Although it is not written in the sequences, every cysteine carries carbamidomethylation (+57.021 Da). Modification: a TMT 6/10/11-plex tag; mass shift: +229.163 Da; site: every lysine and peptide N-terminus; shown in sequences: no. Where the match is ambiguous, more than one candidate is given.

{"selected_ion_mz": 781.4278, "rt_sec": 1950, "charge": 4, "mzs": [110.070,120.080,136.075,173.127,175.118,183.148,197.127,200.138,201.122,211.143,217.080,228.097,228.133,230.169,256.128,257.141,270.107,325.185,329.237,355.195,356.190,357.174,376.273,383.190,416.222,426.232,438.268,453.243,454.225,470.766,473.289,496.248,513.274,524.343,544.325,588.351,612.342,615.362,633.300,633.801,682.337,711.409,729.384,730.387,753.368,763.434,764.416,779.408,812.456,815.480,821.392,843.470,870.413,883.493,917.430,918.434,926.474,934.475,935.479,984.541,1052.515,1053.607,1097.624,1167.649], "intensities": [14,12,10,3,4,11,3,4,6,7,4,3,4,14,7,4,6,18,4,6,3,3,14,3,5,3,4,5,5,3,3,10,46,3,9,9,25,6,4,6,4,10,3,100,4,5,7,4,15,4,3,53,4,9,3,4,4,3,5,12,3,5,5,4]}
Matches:
1. VGSAADIPINISETDLSLLTATVVPPSGR (99%)
Modifications: only the fixed ones; Chemical formula: C134[13C]4H233N34[15N]O46; Calculated mass: 3121.7073 Da; Precursor mass error: -8.1 ppm; Matched intensity: 71%; Backbone bonds with an ion: 18 of 28; Neutral mass: 3121.682 Da; Stretches of unproven order: G2-S3, P8-I9, I11-T14, D15-L18, P26-G28
Fragment annotation:
internal IS-CO	173.127
y1	175.118
internal IP-CO	183.148
internal VP	197.127
internal IN-CO	200.138
internal IS	201.122
internal IP	211.143
internal SE	217.080
internal IN	228.133
whole tag	230.169
y5^2	257.141
internal PIN	325.185
b1	329.237
y4	416.222
internal IPIN	438.268
b3	473.289
y5-NH3	496.248
y5	513.274
b4	544.325
y6	612.342
b5	615.362
y7	711.409
b6	730.387
y15^2	763.434
y8	812.456
a7	815.480
b7	843.470
y9	883.493
y10	984.541
b9	1053.607
y11	1097.624
b10	1167.649

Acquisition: The peptides come from proteins digested with trypsin. Tandem mass spectra were obtained by HCD.